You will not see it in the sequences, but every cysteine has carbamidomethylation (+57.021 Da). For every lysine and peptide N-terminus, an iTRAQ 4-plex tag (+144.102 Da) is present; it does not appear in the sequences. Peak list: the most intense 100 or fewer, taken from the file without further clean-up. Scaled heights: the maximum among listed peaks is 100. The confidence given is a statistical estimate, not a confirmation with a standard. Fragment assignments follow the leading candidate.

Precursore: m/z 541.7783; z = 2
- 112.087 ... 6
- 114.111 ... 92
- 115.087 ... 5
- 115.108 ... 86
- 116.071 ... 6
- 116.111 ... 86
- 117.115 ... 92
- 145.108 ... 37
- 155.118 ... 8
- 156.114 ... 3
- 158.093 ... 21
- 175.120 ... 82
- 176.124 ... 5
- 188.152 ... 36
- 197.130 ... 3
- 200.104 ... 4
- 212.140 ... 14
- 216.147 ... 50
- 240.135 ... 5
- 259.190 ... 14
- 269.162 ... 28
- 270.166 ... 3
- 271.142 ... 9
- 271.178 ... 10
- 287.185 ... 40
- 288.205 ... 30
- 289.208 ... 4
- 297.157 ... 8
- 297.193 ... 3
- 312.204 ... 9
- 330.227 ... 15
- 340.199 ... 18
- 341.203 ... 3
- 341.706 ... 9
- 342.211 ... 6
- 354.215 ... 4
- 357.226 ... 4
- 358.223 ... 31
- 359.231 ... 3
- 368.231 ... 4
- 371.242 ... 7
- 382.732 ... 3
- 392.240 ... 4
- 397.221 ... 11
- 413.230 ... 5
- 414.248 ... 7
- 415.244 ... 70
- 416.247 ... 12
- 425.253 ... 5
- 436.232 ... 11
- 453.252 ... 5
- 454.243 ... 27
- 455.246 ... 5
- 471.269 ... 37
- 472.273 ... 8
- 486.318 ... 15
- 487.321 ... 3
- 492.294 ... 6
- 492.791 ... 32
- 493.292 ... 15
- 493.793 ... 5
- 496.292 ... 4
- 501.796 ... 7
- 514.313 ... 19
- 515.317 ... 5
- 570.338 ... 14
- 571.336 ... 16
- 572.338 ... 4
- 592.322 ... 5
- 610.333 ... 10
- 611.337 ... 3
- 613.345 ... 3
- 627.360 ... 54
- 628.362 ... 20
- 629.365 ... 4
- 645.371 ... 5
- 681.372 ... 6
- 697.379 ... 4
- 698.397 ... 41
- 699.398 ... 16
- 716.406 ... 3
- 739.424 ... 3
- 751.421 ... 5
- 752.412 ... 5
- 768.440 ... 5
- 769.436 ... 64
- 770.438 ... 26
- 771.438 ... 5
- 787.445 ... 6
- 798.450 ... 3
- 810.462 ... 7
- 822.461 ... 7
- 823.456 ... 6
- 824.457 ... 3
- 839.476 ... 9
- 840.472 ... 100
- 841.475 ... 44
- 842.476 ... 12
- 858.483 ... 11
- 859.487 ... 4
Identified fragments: 175.120 [y_1 +R], 288.205 [y_2 +L], 216.147 [b_1 +A], 287.185 [b_2 +A], 358.223 [b_3 +A], 415.244 [b_4 +G], 514.313 [b_5 +V], 571.336 [b_6 +G], 158.093 [y_1-17], 271.178 [y_2-17], 357.226 [y_3-98], 414.248 [y_4-98], 471.269 [y_5-98], 570.338 [y_6-98], 627.360 [y_7-98], 698.397 [y_8-98], 769.436 [y_9-98], 697.379 [b_8-98], 810.462 [b_9-98], 188.152 [a_1], 259.190 [a_2], 330.227 [a_3], 486.318 [a_5], 492.791 [parent-98^2], 200.104 [internal AAG], 271.142 [internal GVGG], 112.087 [imm. R-17], 145.108 [tag ion], 114.111 [reporter], 115.108 [reporter], 116.111 [reporter], 117.115 [reporter], 176.124 [y_1 M+1], 289.208 [y_2 M+1], 359.231 [b_3 M+1], 416.247 [b_4 M+1], 472.273 [y_5-98 M+1], 487.321 [a_5 M+1], 493.292 [parent-98^2 M+1], 493.793 [parent-98^2 M+2], 515.317 [b_5 M+1], 572.338 [b_6 M+1], 628.362 [y_7-98 M+1], 629.365 [y_7-98 M+2], 699.398 [y_8-98 M+1], 770.438 [y_9-98 M+1], 771.438 [y_9-98 M+2]
Match: AAAGVGGS(ph)LR
Confidence: 0.99
Alternatives: n/a
Modifications: phosphorylation on S8 | Elemental formula: C39[13C]3H76N14[15N]O16P | Monoisotopic mass: 1081.5403 Da | Backbone bonds with an ion: 8 of 9 | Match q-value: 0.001 | Precursor neutral mass: 1081.542 Da | Order not fixed by the main ion series: G7-S8

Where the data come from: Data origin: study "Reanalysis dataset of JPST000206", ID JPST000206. Species of origin: Homo sapiens. Sample conditions: strain: HCT116; material: cells; extract: IMAC phosphopeptide enrichment; itraq mix: metastatic clone (116, 117) and non-metastatic parent clone (114, 115). Proteolytic enzyme: trypsin. Mass spectrometer used: LTQ Orbitrap Velos.